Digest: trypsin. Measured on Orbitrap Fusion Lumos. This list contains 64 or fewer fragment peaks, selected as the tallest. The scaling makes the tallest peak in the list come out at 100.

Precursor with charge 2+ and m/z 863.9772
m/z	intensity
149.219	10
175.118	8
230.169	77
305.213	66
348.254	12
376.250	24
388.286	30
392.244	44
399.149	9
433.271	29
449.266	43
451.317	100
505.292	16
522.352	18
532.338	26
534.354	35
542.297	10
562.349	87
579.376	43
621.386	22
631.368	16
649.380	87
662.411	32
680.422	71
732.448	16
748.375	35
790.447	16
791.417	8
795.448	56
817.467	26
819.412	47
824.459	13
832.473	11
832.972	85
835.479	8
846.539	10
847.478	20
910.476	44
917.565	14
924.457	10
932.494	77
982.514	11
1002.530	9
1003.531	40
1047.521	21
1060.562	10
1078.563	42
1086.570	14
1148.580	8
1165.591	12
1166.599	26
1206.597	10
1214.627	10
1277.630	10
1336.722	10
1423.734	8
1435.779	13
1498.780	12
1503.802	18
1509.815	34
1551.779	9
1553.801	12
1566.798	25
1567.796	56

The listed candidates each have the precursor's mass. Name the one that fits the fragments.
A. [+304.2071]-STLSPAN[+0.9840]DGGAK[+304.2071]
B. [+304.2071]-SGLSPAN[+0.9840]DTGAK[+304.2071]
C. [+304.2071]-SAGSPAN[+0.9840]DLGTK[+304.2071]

Answer: B, [+304.2071]-SGLSPAN[+0.9840]DTGAK[+304.2071]. b and y ions that find a matching peak: 5 for A, 15 for B and 2 for C.

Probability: 99%
Annotation: y1 451.317; y2 522.352; y3 579.376; y4 680.422; y5 795.448; y6 910.476; y8 1078.563; y9 1165.591; b1 392.244; b2 449.266; b3 562.349; b4 649.380; b6 817.467; b7 932.494; b8 1047.521; y4-18 662.411; y8-18 1060.562; b4-18 631.368; a3 534.354; a4 621.386; int(PAN[+0.9840]D) 399.149; intact tag 305.213